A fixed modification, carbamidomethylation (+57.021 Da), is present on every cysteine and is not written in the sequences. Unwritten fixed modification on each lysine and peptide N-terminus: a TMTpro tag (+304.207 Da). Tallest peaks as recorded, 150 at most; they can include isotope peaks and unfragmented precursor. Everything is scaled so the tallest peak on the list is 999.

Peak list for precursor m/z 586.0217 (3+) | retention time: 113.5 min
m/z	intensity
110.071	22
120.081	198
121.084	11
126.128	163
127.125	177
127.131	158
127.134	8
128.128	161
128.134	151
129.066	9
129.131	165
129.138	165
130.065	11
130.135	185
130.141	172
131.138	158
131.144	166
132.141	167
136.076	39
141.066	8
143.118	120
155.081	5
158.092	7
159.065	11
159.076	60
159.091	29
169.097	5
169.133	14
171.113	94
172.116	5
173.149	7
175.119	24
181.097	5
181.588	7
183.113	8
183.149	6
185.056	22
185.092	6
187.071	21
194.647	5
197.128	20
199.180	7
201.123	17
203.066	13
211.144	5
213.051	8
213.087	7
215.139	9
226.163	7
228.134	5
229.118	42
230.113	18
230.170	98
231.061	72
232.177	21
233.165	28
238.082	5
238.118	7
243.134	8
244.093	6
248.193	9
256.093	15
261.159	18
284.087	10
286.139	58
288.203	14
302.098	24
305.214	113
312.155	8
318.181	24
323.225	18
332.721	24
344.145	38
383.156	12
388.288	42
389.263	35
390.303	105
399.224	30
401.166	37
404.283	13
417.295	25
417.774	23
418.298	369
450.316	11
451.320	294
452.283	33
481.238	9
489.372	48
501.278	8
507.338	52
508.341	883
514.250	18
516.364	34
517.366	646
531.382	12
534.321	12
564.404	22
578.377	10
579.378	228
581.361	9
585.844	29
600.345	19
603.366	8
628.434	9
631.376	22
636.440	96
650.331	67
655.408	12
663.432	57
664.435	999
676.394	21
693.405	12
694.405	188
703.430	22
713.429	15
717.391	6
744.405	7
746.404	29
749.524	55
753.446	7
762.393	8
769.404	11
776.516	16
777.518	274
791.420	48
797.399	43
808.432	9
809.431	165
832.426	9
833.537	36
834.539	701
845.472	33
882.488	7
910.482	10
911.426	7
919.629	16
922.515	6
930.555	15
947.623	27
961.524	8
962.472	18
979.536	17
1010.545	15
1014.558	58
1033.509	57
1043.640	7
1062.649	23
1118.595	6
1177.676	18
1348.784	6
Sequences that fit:
- LVFLGLDN(deam)AGK | 99%
Mods: deamidation on N8
Formula: C69[13C]14H136N14[15N]4O22
Monoisotopic mass: 1755.0428 Da
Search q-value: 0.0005
Peak annotations: 451.320 -> y1, 226.163 -> y1^2+, 508.341 -> y2, 579.378 -> y3, 694.405 -> y4, 809.431 -> y5, 922.515 -> y6, 979.536 -> y7, 418.298 -> b1, 517.366 -> b2, 664.435 -> b3, 777.518 -> b4, 834.539 -> b5, 947.623 -> b6, 1062.649 -> b7, 1177.676 -> b8, 676.394 -> y4-18, 791.420 -> y5-18, 961.524 -> y7-18, 390.303 -> a1, 489.372 -> a2, 636.440 -> a3, 749.524 -> a4, 919.629 -> a6, 129.066 -> int(AG), 143.118 -> int(LG-28), 159.076 -> int(N(deam)A-28), 171.113 -> int(LG), 187.071 -> int(N(deam)A), 201.123 -> int(LD-28), 203.066 -> int(DN(deam)-28), 229.118 -> int(LD), 231.061 -> int(DN(deam)), 233.165 -> int(FL-28), 244.093 -> int(N(deam)AG), 261.159 -> int(FL), 286.139 -> int(GLD), 302.098 -> int(DN(deam)A), 318.181 -> int(FLG), 344.145 -> int(LDN(deam)), 399.224 -> int(LGLD), 401.166 -> int(GLDN(deam)), 120.081 -> imm. F, 305.214 -> cleaved tag, 126.128 -> tag reporter, 127.125 -> tag reporter, 127.131 -> tag reporter, 127.134 -> tag reporter, 128.128 -> tag reporter, 128.134 -> tag reporter, 129.131 -> tag reporter, 129.138 -> tag reporter, 130.135 -> tag reporter, 130.141 -> tag reporter, 131.138 -> tag reporter, 131.144 -> tag reporter, 132.141 -> tag reporter, 121.084 -> imm. F iso1, 172.116 -> int(LG) iso1

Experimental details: The sample material stems from Mus musculus. Conditions of this sample: material: chondrocytes; extract: total protein (unenriched); fraction: 06. Proteins were cut into peptides with trypsin. Recorded on Orbitrap Fusion Lumos.